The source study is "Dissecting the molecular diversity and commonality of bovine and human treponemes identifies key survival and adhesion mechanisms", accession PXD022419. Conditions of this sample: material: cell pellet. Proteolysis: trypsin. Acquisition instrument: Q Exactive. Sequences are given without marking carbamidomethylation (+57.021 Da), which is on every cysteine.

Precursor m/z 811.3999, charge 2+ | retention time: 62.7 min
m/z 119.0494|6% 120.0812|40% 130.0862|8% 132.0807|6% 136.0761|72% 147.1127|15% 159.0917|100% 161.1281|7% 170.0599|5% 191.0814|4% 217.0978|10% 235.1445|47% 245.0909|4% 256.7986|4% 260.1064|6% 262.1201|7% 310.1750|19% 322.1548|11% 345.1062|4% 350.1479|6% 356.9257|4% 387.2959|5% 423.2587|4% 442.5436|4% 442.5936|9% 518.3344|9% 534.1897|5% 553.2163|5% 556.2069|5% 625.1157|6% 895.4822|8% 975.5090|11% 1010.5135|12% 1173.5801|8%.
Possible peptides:
#1 VYWYDNTGSLLYK [confident]
Calculated monoisotopic mass: 1620.7824 Da
Source protein: Uncharacterized protein (HMPREF9195_01784, A0AA87TEC2)
Peak assignments:
147.1127 y1 +K
310.1750 y2 +Y
423.2587 y3 +L
895.4822 y8
1010.5135 y9 +D
1173.5801 y10 +Y
130.0862 y1-NH3
518.3344 y4-H2O
235.1445 a2
322.1548 internal YW-CO
350.1479 internal YW
136.0761 imm. Y
159.0917 imm. W